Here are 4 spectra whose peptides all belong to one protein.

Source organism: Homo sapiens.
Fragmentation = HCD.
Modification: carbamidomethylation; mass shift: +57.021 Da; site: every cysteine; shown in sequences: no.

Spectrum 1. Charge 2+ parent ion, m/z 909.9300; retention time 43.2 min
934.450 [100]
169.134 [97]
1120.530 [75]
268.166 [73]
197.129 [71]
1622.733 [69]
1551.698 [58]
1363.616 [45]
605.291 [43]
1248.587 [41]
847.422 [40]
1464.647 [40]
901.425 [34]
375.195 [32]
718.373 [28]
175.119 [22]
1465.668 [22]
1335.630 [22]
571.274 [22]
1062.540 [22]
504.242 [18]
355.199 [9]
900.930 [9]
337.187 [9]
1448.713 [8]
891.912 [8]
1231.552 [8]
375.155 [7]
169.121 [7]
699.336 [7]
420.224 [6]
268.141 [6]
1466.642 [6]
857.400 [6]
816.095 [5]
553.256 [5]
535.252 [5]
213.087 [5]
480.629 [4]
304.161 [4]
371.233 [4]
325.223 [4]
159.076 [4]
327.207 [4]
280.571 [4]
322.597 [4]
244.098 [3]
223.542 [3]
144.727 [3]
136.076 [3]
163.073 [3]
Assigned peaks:
* 175.119 = y1 +R
* 304.161 = y2 +E
* 375.195 = y3 +A
* 504.242 = y4 +E
* 605.291 = y5 +T
* 718.373 = y6 +L
* 847.422 = y7 +E
* 934.450 = y8 +S
* 1120.530 = y9 +W
* 1248.587 = y10 +Q
* 1363.616 = y11 +D
* 1551.698 = y13 +ST
* 1622.733 = y14 +A
* 197.129 = b2 +PV
* 268.166 = b3 +A
* 355.199 = b4 +S
* 571.274 = b6 +TD
* 699.336 = b7 +Q
* 1231.552 = y10-NH3
* 337.187 = b4-H2O
* 169.134 = a2
* 900.930 = precursor-H2O²⁺
* 901.425 = precursor-NH3²⁺
* 159.076 = internal AS
Proposed sequence: PVASTDQWSELTEAER (99%)

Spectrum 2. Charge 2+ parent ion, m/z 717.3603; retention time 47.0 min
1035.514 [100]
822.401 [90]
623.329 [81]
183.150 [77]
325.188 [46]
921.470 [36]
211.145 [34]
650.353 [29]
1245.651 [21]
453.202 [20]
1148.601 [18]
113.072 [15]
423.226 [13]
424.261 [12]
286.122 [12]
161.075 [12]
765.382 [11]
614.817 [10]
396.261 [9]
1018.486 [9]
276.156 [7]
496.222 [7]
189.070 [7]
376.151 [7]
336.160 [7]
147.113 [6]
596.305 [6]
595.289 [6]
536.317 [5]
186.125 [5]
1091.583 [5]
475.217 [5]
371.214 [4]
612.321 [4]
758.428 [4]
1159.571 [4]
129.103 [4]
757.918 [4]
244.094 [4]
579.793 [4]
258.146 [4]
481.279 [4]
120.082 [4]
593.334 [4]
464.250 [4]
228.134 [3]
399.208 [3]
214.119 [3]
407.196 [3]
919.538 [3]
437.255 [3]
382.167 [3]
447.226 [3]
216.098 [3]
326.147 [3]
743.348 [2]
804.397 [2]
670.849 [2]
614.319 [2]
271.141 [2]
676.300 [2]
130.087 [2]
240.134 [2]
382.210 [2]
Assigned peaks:
* 147.113 = y1 +K
* 276.156 = y2 +E
* 423.226 = y3 +F
* 593.334 = y5 +GL
* 650.353 = y6 +G
* 765.382 = y7 +D
* 822.401 = y8 +G
* 921.470 = y9 +V
* 1035.514 = y10 +N
* 1148.601 = y11 +I
* 1245.651 = y12 +P
* 623.329 = y12²⁺
* 189.070 = b2 +GM
* 286.122 = b3 +P
* 399.208 = b4 +I
* 612.321 = b6 +NV
* 129.103 = y1-H2O
* 130.087 = y1-NH3
* 258.146 = y2-H2O
* 804.397 = y8-H2O
* 1018.486 = y10-NH3
* 614.319 = y12-H2O²⁺
* 614.817 = y12-NH3²⁺
* 496.222 = b5-NH3
* 595.289 = b6-NH3
* 161.075 = a2
* 371.214 = a4
* 183.150 = internal PI-CO
* 186.125 = internal NV-CO
* 211.145 = internal PI
* 214.119 = internal NV
* 228.134 = internal IN
* 271.141 = internal NVG
* 325.188 = internal PIN
* 447.226 = internal GLFE
* 481.279 = internal PINVG
* 596.305 = internal PINVGD
* 120.082 = imm F
Proposed sequence: GMPINVGDGGLFEK (99%)

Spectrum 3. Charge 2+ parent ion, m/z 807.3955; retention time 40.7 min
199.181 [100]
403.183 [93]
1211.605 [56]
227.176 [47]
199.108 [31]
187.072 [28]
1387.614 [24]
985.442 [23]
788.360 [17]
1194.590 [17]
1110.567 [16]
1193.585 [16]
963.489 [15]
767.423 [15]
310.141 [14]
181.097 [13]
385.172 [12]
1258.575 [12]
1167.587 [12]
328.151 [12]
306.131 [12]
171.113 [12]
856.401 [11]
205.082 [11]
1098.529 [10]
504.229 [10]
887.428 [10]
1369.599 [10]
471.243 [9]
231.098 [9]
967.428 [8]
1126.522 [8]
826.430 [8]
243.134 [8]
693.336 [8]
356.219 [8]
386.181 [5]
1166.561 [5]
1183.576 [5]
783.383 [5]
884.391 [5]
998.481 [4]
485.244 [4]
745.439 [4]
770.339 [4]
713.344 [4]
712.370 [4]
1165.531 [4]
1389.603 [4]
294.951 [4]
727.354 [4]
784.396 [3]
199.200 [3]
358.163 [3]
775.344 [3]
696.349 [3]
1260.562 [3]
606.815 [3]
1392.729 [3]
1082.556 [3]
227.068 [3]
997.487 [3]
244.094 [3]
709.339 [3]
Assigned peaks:
* 205.082 = y2 +EG
* 306.131 = y3 +T
* 403.183 = y4 +P
* 504.229 = y5 +T
* 788.360 = y7 +HF
* 887.428 = y8 +V
* 1258.575 = y11 +DQQ
* 1387.614 = y12 +E
* 227.176 = b2 +LL
* 356.219 = b3 +E
* 471.243 = b4 +D
* 727.354 = b6 +QQ
* 826.430 = b7 +V
* 963.489 = b8 +H
* 1110.567 = b9 +F
* 1211.605 = b10 +T
* 187.072 = y2-H2O
* 385.172 = y4-H2O
* 770.339 = y7-H2O
* 997.487 = y9-H2O
* 1126.522 = y10-NH3
* 1369.599 = y12-H2O
* 1193.585 = b10-H2O
* 1194.590 = b10-NH3
* 696.349 = b12-H2O²⁺
* 199.181 = a2
* 171.113 = internal TP-CO
* 181.097 = internal TP-H2O
* 199.108 = internal TP
* 231.098 = internal TE
* 243.134 = internal LE
* 244.094 = internal DQ
* 310.141 = internal PTE-H2O
* 328.151 = internal PTE
* 358.163 = internal LED
* 386.181 = internal HFT
Proposed sequence: LLEDQQVHFTPTEG (99%)

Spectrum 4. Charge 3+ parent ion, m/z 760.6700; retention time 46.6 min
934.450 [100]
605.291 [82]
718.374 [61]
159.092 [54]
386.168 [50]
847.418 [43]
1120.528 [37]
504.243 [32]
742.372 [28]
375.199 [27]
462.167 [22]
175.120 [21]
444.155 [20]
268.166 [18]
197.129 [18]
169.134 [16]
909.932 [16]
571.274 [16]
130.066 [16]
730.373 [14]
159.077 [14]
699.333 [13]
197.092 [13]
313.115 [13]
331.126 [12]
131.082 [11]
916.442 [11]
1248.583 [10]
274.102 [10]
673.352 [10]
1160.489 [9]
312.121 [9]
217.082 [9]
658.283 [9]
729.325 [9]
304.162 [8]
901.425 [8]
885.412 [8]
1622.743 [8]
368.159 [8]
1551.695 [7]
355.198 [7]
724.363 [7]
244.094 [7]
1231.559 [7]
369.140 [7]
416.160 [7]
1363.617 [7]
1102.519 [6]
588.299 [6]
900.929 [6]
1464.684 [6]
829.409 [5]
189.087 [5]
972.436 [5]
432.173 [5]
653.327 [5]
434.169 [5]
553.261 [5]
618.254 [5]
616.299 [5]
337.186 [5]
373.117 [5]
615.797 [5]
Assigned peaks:
* 175.120 = y1 +R
* 304.162 = y2 +E
* 375.199 = y3 +A
* 504.243 = y4 +E
* 605.291 = y5 +T
* 718.374 = y6 +L
* 847.418 = y7 +E
* 934.450 = y8 +S
* 1120.528 = y9 +W
* 1248.583 = y10 +Q
* 1363.617 = y11 +D
* 1551.695 = y13 +ST
* 1622.743 = y14 +A
* 909.932 = y16²⁺ +PV
* 159.077 = b2 +SA
* 274.102 = b3 +D
* 331.126 = b4 +G
* 462.167 = b5 +M
* 658.283 = b7 +PV
* 729.325 = b8 +A
* 1160.489 = b12
* 829.409 = y7-H2O
* 916.442 = y8-H2O
* 1102.519 = y9-H2O
* 1231.559 = y10-NH3
* 615.797 = y10-H2O²⁺
* 900.929 = y16-H2O²⁺
* 901.425 = y16-NH3²⁺
* 313.115 = b4-H2O
* 444.155 = b5-H2O
* 131.082 = a2
* 434.169 = a5
* 169.134 = internal PV-CO
* 189.087 = internal ST
* 197.129 = internal PV
* 217.082 = internal TD
* 244.094 = internal DQ
* 268.166 = internal PVA
* 355.198 = internal PVAS
* 432.173 = internal STDQ
* 571.274 = internal PVASTD
* 159.092 = imm W
* 616.299 = y10-H2O²⁺ M+1
Proposed sequence: SADGMPVASTDQWSELTEAER (90%)

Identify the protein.
Ciliary neurotrophic factor (CNTF, P26441).

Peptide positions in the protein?
SADGMPVASTDQWSELTEAER (52-72), PVASTDQWSELTEAER (57-72), LLEDQQVHFTPTEG (90-103), GMPINVGDGGLFEK (141-154).

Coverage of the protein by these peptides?
Sequence coverage is 24% (49 of 200 residues).